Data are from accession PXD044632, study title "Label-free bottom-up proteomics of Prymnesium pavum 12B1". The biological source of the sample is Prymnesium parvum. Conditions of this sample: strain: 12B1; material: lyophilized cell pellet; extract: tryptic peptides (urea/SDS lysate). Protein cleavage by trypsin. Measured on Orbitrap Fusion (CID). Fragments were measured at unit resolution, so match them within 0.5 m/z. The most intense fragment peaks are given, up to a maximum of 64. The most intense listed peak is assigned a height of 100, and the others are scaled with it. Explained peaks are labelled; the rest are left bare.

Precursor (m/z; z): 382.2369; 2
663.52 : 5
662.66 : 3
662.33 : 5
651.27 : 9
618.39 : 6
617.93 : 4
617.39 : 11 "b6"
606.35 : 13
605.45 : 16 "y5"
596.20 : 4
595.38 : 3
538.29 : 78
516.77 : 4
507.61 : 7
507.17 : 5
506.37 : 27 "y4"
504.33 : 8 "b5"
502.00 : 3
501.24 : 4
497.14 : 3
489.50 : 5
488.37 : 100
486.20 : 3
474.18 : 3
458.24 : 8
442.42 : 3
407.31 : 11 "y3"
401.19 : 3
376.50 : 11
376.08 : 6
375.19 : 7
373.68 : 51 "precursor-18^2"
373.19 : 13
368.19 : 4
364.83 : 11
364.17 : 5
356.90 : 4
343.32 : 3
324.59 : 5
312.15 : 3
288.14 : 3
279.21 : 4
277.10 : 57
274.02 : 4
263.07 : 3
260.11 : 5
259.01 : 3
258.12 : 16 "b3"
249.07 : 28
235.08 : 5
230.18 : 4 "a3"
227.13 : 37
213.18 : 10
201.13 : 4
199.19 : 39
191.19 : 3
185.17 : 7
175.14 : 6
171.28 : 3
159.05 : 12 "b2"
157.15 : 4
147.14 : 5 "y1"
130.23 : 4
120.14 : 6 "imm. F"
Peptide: TGVVFLK
Assignment confidence: confident, 99%
Cleavages seen: 5 of 6
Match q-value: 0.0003
Species: Prymnesium parvum